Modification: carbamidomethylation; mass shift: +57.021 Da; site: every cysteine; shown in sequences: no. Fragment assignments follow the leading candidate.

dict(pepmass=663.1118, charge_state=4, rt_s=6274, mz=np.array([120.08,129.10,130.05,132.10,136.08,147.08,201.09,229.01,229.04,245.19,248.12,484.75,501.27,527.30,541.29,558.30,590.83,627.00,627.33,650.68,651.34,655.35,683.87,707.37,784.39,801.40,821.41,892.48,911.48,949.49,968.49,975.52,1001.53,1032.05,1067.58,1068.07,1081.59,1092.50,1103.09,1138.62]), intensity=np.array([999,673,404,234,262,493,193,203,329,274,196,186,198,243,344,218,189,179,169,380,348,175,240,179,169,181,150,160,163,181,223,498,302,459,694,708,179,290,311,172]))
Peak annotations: 132.10 (y1), 245.19 (y2), 501.27 (b9++), 627.00 (b18+++), 650.68 (b19+++), 784.39 (b7-NH3), 801.40 (b7), 975.52 (b19++), 1001.53 (b9), 1032.05 (b20++), 1067.58 (b21++), 1103.09 (b22++), 1138.62 (b23++)
Match: KSKDDQVTVIGAGVTLHEALAAAELL (fairly high, 90%)
Calculated monoisotopic mass: 2648.4385 Da | Mass error: -7.7 ppm | Intensity explained: 33% | Cleavages seen: 10 of 25 | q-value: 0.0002 | Source protein: Transketolase (TKT, P29401) | Protein positions: 497-522 | Protein's organism: Homo sapiens | Neutral mass: 2648.418 Da | Order not shown by the fragments: K1-V7, T8-V9, I10-E18

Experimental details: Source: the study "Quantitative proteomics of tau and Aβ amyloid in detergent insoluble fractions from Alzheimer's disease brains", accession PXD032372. The specimen is from Homo sapiens. Digestion was done with Lys-N. Fragmentation: HCD; instrument: Orbitrap Eclipse.